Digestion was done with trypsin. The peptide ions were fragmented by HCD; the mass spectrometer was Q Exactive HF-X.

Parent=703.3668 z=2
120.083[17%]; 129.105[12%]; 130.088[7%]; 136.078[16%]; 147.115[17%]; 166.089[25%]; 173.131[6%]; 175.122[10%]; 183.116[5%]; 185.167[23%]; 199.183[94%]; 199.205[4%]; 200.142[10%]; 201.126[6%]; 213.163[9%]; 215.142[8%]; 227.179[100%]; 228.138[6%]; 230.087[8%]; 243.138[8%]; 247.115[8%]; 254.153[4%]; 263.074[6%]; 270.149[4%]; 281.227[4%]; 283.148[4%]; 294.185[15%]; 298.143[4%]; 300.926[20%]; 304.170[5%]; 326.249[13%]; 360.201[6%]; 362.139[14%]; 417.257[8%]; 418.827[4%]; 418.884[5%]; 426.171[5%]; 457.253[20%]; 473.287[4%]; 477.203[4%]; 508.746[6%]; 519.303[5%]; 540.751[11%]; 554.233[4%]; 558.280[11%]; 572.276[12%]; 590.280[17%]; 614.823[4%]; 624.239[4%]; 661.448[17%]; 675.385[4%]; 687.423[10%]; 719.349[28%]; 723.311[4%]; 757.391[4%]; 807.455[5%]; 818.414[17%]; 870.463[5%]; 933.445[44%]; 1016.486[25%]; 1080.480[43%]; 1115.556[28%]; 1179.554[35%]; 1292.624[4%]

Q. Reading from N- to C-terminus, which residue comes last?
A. Lysine, written K.

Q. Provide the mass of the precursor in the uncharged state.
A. Taking the proton mass 1.00728 off the m/z and then multiplying by 2 gives 1404.719 Da.

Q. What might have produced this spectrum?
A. ILVM(ox)DVFDYFK, high

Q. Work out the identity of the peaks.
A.
120.08 Imm-F
129.11 y1-18
130.09 y1-17
136.08 Imm-Y
147.12 y1
185.17 int. LV-28
199.18 a2
213.16 int. LV
227.18 b2
247.12 int. VM(ox)
263.07 int. M(ox)D
294.19 y2
326.25 b3
360.20 int. LVM(ox)
362.14 int. VM(ox)D
426.17 int. FDY
457.25 y3
473.29 b4
477.20 int. DVFD
508.75 y8-64^2+
540.75 y8^2+
558.28 y9-64^2+
572.28 y4
590.28 y9^2+
719.35 y5
818.41 y6
933.45 y7
1016.49 y8-64
1080.48 y8
1115.56 y9-64
1179.55 y9
1292.62 y10

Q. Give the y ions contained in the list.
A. y1, y2, y3, y4, y5, y6, y7, y8, y9 and y10.